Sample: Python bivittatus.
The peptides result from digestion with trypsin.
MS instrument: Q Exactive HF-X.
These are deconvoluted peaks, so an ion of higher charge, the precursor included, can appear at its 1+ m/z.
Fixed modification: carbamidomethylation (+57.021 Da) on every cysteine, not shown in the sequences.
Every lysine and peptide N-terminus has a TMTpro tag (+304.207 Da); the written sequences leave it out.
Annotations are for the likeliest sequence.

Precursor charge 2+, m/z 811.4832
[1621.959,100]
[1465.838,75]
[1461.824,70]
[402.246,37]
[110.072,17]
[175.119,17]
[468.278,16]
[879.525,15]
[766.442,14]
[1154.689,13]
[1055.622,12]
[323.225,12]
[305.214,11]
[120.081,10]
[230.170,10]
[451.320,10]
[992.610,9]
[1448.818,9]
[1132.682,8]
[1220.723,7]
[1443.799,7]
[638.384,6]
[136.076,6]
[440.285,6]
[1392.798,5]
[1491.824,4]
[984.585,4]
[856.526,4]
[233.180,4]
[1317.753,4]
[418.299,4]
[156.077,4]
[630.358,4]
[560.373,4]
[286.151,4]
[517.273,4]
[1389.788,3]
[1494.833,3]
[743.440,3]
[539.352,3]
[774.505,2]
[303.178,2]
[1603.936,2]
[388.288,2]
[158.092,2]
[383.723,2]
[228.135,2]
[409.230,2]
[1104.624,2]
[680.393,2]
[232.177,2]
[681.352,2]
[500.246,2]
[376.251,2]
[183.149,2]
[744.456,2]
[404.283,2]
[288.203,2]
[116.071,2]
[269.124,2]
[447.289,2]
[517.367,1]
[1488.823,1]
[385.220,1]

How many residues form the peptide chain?
It contains 11 residues.

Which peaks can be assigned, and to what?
[(136.076, "Y immonium"), (158.092, "y1-NH3"), (175.119, "y1"), (286.151, "y2-NH3"), (303.178, "y2"), (305.214, "cleaved tag"), (385.220, "y3-NH3"), (402.246, "y3"), (440.285, "a1"), (468.278, "b1"), (500.246, "y4-NH3"), (517.273, "y4"), (539.352, "a2"), (630.358, "y5"), (638.384, "b3"), (743.440, "y6"), (766.442, "b4"), (856.526, "y7"), (879.525, "b5"), (984.585, "y8"), (992.610, "b6"), (1055.622, "y9"), (1154.689, "y10"), (1220.723, "b8"), (1621.959, "p")]

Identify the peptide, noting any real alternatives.
YVAQLILDVQR
Chance of being right: 0.99

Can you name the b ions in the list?
b1, b3, b4, b5, b6 and b8.

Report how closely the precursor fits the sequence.
The error is -0.3 ppm relative to the theoretical m/z of 811.4835.

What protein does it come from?
Tetratricopeptide repeat protein 27 (TTC27, A0A9F5MSJ3), residues 139 to 149.

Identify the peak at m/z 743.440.
m/z 743.440 = y6; the last 6 residues (ILDVQR), charge 1+.